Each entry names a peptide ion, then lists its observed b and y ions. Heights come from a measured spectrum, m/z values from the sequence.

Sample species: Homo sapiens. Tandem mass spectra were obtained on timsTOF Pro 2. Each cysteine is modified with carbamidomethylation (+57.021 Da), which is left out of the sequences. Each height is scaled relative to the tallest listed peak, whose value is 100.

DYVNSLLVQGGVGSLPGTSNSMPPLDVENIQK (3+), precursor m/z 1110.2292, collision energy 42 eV
492.209	100	b4
576.817	98	y10++
805.409	64	b7
845.436	81	y7
913.951	9	y17++
1055.573	50	y9
1149.076	80	y23++
1152.626	72	y10

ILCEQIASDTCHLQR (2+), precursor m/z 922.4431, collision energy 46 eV
387.206	90	b3
416.262	57	y3
516.249	45	b4
644.307	100	b5
713.351	15	y5
757.391	31	b6
814.399	41	y6
828.428	57	b7
915.460	42	b8
929.426	36	y7
1016.458	29	y8
1087.495	92	y9
1200.579	52	y10
1328.638	18	y11

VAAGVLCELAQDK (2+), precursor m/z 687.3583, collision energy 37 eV
262.140	22	y2
299.171	49	b4
390.198	21	y3
398.240	54	b5
461.235	75	y4
511.324	6	b6
574.320	45	y5
703.362	58	y6
800.397	49	b8
863.393	100	y7
913.481	26	b9
976.477	32	y8
1075.545	53	y9
1132.567	75	y10
1203.604	74	y11
1227.604	24	b12
1274.641	43	y12

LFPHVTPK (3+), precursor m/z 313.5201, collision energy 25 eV
244.166	52	y2
291.174	72	y5++
339.700	92	y6++
345.213	100	y3
444.282	79	y4
495.271	25	b4
581.341	75	y5
678.393	65	y6

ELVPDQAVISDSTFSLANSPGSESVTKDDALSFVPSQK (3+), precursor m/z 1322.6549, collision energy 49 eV
342.202	77	b3
459.256	62	y4
682.341	29	b6
753.378	54	b7
852.446	29	b8
965.530	71	b9
1052.562	49	b10
1132.556	100	y22++
1167.589	16	b11
1232.614	44	y24++

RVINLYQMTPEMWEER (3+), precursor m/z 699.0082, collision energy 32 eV
596.388	32	b5
750.324	57	y5
759.451	100	b6
806.860	65	y12++
879.367	34	y6
887.510	69	b7
976.419	63	y7
1018.550	63	b8
1208.507	46	y9

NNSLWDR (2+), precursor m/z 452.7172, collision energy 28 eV
290.146	62	y2
476.225	68	y3
589.309	100	y4
676.341	91	y5
790.384	66	y6

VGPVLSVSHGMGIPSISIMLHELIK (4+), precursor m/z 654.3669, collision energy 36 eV
502.324	40	y4
598.857	42	y10++
639.382	76	y5
690.900	100	y12++
752.466	51	y6
883.507	33	y7
933.515	33	b10
938.513	27	y17++
982.029	28	y18++
996.591	37	y8
1083.623	14	y9
1196.707	15	y10

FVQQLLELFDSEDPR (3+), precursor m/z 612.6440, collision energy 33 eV
272.172	86	y2
387.199	100	y3
503.261	86	b4
603.273	65	y5
616.345	59	b5
718.300	54	y6
729.429	47	b6
858.472	53	b7
865.369	45	y7
978.453	34	y8
1107.495	88	y9

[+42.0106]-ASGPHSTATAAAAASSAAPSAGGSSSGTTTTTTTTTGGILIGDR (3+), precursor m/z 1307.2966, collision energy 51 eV
347.167	100	y3
460.251	46	y4
462.215	49	b10++
533.252	66	b12++
568.770	53	b13++
573.336	47	y5
604.289	54	b14++
647.805	78	b15++
686.420	94	y6
751.337	26	b8
800.462	42	y8
810.884	49	b19++
852.385	28	b9
918.430	45	b22++
994.459	6	b11
1002.558	28	y10
1065.496	6	b12
1136.533	52	b13
1199.091	22	y26++
1207.570	24	b14
1357.160	35	y30++
1406.749	30	y14
1523.708	28	b18

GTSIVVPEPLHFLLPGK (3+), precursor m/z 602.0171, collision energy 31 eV
301.187	79	y3
359.193	6	b4
414.271	67	y4
458.261	55	b5
511.313	100	y9++
557.329	66	b6
575.835	35	y10++
624.361	69	y11++
673.895	61	y12++
674.424	47	y6
723.429	67	y13++
779.971	72	y14++
811.482	35	y7
823.487	46	y15++
1021.619	13	y9
1150.662	29	y10
1247.715	43	y11

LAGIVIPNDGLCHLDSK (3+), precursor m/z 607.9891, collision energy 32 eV
242.150	42	b3
349.172	22	y3
355.234	13	b4
454.302	41	b5
462.256	53	y4
567.386	19	b6
579.764	19	y10++
599.315	20	y5
628.290	100	y11++
684.832	41	y12++
734.367	46	y13++
759.345	19	y6
819.419	16	y15++
854.938	25	y16++
929.451	9	y8
1044.478	15	y9
1158.521	21	y10
1255.574	24	y11

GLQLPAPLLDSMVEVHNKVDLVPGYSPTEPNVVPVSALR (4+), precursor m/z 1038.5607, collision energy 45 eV
299.171	84	b3
412.255	53	b4
509.308	79	b5
526.317	100	y10++
580.345	95	b6
642.393	56	y6
689.888	92	y13++
741.462	69	y7
1051.626	90	y10
1378.769	64	y13
1465.801	31	y14
1550.805	38	b29++
1628.864	20	y15